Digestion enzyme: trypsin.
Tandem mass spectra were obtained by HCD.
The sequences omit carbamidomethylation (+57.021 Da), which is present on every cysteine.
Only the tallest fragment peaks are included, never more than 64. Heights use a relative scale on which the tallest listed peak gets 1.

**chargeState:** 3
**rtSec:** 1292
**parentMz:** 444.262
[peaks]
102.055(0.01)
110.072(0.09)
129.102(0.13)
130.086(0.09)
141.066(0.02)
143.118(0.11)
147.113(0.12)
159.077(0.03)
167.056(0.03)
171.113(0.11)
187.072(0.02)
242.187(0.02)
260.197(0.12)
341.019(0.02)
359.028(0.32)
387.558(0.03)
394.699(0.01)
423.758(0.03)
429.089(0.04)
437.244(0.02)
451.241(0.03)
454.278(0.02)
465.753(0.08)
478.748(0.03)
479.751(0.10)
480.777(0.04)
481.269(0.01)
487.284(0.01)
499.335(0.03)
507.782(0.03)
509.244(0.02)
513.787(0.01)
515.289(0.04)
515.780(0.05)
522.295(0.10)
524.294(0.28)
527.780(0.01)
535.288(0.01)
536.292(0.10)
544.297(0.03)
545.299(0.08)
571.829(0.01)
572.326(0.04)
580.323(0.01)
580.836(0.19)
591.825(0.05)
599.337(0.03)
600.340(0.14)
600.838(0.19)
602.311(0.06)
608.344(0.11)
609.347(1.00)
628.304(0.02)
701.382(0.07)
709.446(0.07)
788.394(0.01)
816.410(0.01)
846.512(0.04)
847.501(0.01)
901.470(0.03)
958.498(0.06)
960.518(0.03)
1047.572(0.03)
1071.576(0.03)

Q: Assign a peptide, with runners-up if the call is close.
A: {"IGLSNHVRGHLK": "99%"}

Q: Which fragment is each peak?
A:
110.07 → immonium H
129.10 → y1-H2O
130.09 → y1-NH3
143.12 → a2
147.11 → y1
171.11 → b2
242.19 → y2-H2O
260.20 → y2
387.56 → y10³⁺
423.76 → y7²⁺
454.28 → y4
480.78 → y8²⁺
515.29 → y9-H2O²⁺
515.78 → y9-NH3²⁺
524.29 → y9²⁺
527.78 → b10-NH3²⁺
536.29 → b10²⁺
571.83 → y10-H2O²⁺
572.33 → y10-NH3²⁺
580.84 → y10²⁺
600.34 → y11-H2O²⁺
600.84 → y11-NH3²⁺
609.35 → y11²⁺
709.45 → y6
846.51 → y7
1047.57 → y9
1071.58 → b10